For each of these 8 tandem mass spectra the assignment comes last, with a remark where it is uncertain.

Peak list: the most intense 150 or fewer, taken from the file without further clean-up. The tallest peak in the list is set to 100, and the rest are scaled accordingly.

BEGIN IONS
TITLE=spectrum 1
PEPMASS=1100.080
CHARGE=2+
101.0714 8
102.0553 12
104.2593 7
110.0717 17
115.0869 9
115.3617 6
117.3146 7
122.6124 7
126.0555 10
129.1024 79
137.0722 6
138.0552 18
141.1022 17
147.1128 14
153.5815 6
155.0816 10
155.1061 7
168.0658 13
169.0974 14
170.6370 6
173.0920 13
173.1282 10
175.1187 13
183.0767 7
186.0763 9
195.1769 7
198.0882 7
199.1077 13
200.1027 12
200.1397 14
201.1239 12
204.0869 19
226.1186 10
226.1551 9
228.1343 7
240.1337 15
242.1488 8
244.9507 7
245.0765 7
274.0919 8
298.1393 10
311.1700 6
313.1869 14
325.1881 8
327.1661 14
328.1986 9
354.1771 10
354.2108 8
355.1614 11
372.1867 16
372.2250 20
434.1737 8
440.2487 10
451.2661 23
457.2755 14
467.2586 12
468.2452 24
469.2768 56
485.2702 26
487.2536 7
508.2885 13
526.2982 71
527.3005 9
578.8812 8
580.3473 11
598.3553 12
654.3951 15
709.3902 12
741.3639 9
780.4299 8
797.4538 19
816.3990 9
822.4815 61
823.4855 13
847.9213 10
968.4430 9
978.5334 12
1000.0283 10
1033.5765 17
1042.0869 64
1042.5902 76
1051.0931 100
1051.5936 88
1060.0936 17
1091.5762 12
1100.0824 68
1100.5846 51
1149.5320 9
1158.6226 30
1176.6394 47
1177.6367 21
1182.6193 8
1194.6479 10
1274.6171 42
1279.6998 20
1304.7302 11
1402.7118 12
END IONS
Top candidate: SLGNILQAKPTSS[Phospho]PAKGPPQK
Match probability: 85%
Competing matches: SLGNILQAKPTS[Phospho]SPAKGPPQK (confidence 10%)
Species: Homo sapiens
Fragment annotation for the leading candidate: immonium Q at 101.0714; y1-H2O+ at 129.1024; int. PA-CO at 141.1022; y1+ at 147.1128; int. GP at 155.0816; int. PA at 169.0974; a2+ at 173.1282; int. PT at 199.1077; int. QA at 200.1027; int. AK at 200.1397; b2+ at 201.1239; int. PQ at 226.1186; int. KP at 226.1551; int. NI at 228.1343; b3-H2O+ at 240.1337; int. LQ at 242.1488; int. LQA at 313.1869; int. QAK at 328.1986; b4-H2O+ at 354.1771; y3-H2O+ at 354.2108; b4-NH3+ at 355.1614; b4+ at 372.1867; y3+ at 372.2250; y4-H2O+ at 451.2661; a5+ at 457.2755; b5-H2O+ at 467.2586; b5-NH3+ at 468.2452; y4+ at 469.2768; b5+ at 485.2702; y5+ at 526.2982; y5+ 13C at 527.3005; b6-H2O+ at 580.3473; b6+ at 598.3553; y6+ at 654.3951; b7-NH3+ at 709.3902; b8-NH3+ at 780.4299; b8+ at 797.4538; y8+ at 822.4815; y8+ 13C at 823.4855; y10-H3PO4+ at 978.5334; y19++ at 1000.0283; precursor-H3PO4++ at 1051.0931; precursor-H3PO4++ 13C at 1051.5936; precursor-NH3++ at 1091.5762; precursor++ at 1100.0824; precursor++ 13C at 1100.5846; y12-H3PO4+ at 1176.6394; y12-H3PO4+ 13C at 1177.6367; y12+ at 1274.6171; b13-H3PO4+ at 1279.6998; y13-H3PO4+ at 1304.7302; y13+ at 1402.7118

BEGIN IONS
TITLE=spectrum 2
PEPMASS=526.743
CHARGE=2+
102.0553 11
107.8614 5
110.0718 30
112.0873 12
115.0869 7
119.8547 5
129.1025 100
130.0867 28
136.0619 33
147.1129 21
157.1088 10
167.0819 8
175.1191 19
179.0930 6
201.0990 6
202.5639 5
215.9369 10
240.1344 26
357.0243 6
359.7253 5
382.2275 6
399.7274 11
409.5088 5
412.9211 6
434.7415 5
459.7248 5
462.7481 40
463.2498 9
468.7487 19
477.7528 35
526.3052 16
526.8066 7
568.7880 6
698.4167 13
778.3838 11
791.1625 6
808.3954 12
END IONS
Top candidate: unknown

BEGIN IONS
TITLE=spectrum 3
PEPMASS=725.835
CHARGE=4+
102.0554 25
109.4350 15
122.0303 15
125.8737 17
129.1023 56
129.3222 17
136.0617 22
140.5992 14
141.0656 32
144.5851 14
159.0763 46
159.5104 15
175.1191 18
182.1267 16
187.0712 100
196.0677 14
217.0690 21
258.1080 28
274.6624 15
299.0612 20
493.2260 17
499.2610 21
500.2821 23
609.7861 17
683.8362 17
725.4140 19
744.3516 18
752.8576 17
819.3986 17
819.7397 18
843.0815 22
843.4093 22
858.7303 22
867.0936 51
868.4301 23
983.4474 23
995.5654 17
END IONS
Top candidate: not identified

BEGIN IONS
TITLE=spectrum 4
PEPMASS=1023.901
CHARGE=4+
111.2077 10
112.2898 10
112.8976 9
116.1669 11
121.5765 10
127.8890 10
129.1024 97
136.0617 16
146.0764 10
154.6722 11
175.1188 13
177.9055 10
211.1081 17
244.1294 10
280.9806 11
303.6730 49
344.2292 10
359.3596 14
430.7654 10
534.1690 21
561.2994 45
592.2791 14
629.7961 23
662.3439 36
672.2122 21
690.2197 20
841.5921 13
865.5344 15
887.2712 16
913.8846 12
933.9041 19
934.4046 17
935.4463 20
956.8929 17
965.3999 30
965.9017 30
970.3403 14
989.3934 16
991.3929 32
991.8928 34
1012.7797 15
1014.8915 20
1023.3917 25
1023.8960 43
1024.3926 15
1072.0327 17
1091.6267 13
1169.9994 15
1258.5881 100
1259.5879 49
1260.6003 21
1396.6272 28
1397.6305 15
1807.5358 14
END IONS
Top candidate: not identified

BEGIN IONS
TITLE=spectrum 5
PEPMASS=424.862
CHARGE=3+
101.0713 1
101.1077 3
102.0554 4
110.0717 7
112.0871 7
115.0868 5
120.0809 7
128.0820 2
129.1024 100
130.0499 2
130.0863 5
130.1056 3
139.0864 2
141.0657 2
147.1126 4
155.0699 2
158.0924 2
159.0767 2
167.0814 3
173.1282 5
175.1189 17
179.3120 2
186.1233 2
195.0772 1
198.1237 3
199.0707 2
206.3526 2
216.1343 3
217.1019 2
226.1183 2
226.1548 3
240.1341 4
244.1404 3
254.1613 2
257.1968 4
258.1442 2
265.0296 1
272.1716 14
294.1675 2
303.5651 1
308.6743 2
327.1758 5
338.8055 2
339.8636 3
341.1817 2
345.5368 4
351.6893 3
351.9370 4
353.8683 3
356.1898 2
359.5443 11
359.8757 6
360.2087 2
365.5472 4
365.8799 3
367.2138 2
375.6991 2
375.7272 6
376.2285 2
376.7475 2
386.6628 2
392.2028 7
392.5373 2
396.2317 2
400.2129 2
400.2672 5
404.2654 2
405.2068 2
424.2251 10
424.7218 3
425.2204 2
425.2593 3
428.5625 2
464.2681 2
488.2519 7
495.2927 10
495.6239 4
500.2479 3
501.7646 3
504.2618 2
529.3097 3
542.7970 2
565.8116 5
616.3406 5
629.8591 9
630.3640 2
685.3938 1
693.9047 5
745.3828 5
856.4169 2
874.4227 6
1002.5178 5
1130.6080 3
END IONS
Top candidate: no confident match

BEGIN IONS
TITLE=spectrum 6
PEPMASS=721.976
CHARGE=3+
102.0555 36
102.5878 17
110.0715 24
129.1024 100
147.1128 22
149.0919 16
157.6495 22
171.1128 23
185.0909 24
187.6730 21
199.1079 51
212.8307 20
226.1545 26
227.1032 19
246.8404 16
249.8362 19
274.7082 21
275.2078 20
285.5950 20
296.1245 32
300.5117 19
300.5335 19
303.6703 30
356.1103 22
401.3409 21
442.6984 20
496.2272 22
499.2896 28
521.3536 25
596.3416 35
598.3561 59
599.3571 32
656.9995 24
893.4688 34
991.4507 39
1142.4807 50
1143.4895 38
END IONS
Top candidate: unidentified

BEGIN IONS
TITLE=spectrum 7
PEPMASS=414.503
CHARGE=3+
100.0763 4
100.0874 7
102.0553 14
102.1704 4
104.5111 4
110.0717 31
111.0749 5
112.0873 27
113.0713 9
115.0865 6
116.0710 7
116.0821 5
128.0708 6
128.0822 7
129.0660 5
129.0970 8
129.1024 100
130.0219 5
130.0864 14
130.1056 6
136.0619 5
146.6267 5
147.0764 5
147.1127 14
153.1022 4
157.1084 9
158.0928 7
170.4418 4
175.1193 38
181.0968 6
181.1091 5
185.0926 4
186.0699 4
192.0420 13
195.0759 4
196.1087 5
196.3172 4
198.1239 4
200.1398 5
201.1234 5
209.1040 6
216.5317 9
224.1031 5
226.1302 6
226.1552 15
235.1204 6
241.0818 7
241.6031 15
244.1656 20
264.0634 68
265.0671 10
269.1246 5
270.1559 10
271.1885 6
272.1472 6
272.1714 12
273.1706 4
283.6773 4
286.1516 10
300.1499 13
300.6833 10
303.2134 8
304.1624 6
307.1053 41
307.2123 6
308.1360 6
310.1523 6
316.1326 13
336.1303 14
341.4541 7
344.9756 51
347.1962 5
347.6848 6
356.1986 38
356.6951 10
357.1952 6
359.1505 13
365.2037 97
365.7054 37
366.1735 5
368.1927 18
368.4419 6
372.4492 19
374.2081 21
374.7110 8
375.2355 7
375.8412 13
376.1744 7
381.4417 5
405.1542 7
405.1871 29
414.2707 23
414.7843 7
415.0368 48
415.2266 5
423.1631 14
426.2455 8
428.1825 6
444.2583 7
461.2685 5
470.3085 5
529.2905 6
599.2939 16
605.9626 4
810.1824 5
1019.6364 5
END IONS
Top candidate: no confident match

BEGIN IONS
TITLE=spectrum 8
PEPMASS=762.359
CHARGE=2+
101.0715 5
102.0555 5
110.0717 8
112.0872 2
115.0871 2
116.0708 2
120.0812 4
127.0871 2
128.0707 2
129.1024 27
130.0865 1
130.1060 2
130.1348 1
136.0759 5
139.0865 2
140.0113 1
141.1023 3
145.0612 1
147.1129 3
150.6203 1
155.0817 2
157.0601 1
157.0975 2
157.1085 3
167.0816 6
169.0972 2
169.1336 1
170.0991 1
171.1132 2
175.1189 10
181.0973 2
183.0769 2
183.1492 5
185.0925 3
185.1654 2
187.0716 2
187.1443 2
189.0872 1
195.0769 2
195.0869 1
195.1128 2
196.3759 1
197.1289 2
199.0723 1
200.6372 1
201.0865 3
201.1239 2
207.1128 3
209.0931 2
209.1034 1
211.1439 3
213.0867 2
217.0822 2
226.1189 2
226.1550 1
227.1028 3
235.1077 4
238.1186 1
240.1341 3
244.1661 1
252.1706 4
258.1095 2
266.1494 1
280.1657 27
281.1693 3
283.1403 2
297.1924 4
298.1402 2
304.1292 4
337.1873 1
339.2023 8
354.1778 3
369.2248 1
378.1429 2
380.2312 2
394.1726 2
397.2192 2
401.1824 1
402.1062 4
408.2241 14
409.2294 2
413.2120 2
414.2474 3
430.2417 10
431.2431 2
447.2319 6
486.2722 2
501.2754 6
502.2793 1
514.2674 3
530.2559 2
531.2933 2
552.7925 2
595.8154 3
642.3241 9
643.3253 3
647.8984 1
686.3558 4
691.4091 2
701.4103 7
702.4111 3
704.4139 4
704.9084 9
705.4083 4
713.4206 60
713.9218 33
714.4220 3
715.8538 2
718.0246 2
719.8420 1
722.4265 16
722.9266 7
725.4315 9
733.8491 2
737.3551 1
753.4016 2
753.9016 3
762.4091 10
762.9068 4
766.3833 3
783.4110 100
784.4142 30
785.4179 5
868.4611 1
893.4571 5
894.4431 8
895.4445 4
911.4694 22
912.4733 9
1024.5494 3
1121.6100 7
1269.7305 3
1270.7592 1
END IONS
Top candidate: unassigned

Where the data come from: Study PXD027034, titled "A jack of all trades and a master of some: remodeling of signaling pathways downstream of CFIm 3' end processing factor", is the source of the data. The analysed material came from Homo sapiens. The mass spectrometer was Q Exactive HF.